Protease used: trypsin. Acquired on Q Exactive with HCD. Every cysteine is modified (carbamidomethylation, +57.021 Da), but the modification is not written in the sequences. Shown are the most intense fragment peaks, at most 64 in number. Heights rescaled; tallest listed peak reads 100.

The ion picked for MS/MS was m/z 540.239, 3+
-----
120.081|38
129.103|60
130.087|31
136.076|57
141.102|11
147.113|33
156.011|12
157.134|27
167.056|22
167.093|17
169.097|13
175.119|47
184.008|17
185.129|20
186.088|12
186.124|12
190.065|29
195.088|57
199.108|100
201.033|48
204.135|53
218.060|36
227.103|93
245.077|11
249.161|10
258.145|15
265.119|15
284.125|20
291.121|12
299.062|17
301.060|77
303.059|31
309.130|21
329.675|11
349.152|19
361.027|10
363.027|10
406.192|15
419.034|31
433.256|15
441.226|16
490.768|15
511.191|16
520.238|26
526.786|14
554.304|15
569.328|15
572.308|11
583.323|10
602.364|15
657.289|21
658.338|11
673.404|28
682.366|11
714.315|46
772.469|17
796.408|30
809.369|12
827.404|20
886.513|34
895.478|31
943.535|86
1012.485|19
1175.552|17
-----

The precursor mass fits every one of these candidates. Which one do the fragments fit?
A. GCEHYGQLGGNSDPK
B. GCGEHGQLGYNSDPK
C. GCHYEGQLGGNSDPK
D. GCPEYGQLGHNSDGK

D: GCPEYGQLGHNSDGK. Matched fragment ions of the b and y series: 2 for A, 2 for B, 2 for C and 9 for D.

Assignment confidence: 99%
Marked peaks: y1 (147.113), y2 (204.135), y4 (406.192), y5 (520.238), y7 (714.315), y8 (827.404), y10 (1012.485), y11 (1175.552), b2 (218.060), y1-H2O (129.103), y1-NH3 (130.087), y2-H2O (186.124), y4-NH3²⁺ (195.088), y7-NH3²⁺ (349.152), a2 (190.065), int GHN (309.130), immonium Y (136.076)